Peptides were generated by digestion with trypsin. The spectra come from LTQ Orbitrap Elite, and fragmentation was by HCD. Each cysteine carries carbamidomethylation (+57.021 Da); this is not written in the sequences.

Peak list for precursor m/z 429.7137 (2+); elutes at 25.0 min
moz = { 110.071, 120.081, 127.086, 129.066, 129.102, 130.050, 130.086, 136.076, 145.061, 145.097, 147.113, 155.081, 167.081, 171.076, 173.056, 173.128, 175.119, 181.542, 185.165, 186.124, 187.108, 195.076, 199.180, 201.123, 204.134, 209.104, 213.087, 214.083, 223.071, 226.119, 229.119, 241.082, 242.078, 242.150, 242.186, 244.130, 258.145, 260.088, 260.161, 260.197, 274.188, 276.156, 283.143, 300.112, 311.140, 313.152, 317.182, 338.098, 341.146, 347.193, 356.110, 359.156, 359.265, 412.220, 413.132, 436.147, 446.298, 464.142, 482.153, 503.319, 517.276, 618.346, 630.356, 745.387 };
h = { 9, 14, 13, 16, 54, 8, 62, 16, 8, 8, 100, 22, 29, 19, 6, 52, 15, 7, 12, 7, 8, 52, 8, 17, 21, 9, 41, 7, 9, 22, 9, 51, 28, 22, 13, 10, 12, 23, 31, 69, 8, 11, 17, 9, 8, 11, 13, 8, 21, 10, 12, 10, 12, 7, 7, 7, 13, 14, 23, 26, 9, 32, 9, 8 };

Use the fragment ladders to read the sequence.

Neutral precursor mass: 857.413 Da, from m/z 429.7137 at charge 2+.

The y ions, taken from the C-terminus, build up from water plus a proton (19.018):
y1 147.113: +128.095 = K
y2 260.197: +113.084 = L/I
y3 359.265: +99.068 = V
y4 446.298: +87.033 = S
y5 503.319: +57.021 = G
y6 618.346: +115.027 = D
Gap from the last y ion to MH+: 240.07 = a stretch that the mass alone does not identify

b ions: N-terminus first, starting mass one proton (1.007):
b(n) 241.082: +240.075 = a stretch that the mass alone does not identify
b(n) 356.110: +115.028 = D
b(n) 413.132: +57.022 = G

So far the sequence reads {240.075}DGSVLK, with masses in place of the unread parts. Leu and Ile weigh the same, so both are written L.

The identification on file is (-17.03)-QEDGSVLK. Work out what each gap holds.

240.075: (-17.03)-QE, 240.075 by calculation
Its calculated mass is 857.413 Da, and the precursor gives 857.413.

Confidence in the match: 0.99
Annotation: y1-H2O+ = 129.102 | y1-NH3+ = 130.086 | y1+ = 147.113 | a2+ = 213.087 | b2-H2O+ = 223.071 | int GSV-H2O = 226.119 | b2+ = 241.082 | int DGS-H2O = 242.078 | y2-H2O+ = 242.186 | int GSV = 244.130 | int DGS = 260.088 | y2+ = 260.197 | b3-H2O+ = 338.098 | b3+ = 356.110 | int DGSV = 359.156 | y3+ = 359.265 | b4+ = 413.132 | y4+ = 446.298 | b5-H2O+ = 482.153 | y5+ = 503.319 | y6+ = 618.346